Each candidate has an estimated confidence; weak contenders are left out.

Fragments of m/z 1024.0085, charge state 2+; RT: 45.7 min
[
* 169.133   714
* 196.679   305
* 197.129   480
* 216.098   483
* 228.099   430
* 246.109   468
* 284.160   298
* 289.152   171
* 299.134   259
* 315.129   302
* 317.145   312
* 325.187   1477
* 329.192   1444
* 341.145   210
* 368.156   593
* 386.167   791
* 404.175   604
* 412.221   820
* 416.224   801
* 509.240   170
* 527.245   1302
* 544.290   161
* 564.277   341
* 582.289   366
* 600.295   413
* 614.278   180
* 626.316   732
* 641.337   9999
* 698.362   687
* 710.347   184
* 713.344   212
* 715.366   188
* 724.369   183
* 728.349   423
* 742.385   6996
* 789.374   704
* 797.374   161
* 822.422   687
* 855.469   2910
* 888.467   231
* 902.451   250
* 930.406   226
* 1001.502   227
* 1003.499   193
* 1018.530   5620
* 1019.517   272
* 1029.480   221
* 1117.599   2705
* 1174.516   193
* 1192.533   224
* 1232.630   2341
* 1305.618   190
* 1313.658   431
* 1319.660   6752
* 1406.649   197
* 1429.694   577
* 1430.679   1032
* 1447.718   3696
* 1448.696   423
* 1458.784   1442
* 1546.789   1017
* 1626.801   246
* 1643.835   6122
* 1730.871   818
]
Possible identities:
- STGASPVQSDVYITPQSPGR 0.99
Mods: none
Chemical formula: C87H139N25O32
Monoisotopic mass: 2046.0018 Da
Mass error: +0.3 ppm
Matched intensity: 90%
Bond coverage: 15 of 19
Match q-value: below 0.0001
Organism: Sordaria macrospora
Precursor neutral mass: 2046.002 Da
Stretches of unproven order: S1-G3, P18-R20
Assignments:
- 641.337: y6
- 742.385: y7
- 1319.660: y12
- 1643.835: y15
- 1018.530: y9
- 1447.718: y13
- 855.469: y8
- 1117.599: y10
- 1232.630: y11
- 325.187: PVQ internal
- 329.192: y3
- 527.245: PVQSD internal
- 1430.679: y13-NH3
- 1546.789: y14
- 412.221: SPVQ internal
- 1730.871: y16
- 416.224: y4
- 386.167: b5-H2O
- 626.316: PVQSDV internal
- 169.133: PV-CO internal
- 822.422: y15(2+)
- 404.175: b5
- 1429.694: y13-H2O
- 216.098: QS internal
- 197.129: PV internal
- 246.109: b3
- 228.099: b3-H2O
- 728.349: b8
- 600.295: b7
- 582.289: b7-H2O
- 317.145: b4
- 284.160: SPV internal
- 299.134: b4-H2O
- 1626.801: y15-NH3
- 1001.502: y9-NH3
- 930.406: b10
- 1192.533: b12
- 1029.480: b11
- 1305.618: b13
- 715.366: y13-H2O(2+)
- 710.347: b8-H2O
- 724.369: y13(2+)
- 289.152: a4
- 544.290: y5
- 797.374: b9-H2O

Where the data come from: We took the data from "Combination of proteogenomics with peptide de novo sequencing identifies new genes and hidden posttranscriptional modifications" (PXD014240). The specimen is from Sordaria macrospora. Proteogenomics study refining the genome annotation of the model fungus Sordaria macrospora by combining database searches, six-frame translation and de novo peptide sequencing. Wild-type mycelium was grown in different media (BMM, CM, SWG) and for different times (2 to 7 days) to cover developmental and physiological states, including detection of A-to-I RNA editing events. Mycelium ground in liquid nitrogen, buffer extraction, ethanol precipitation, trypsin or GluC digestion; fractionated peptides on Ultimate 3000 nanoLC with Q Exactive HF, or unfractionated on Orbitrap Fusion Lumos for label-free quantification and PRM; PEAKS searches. Conditions of this sample: strain: R19027 (wild type); genotype: wild type; genome: PRJNA391581; material: mycelium; time: 7 days; medium: BMM liquid medium; method: trypsin digestion, pH 8. Proteolysis: trypsin.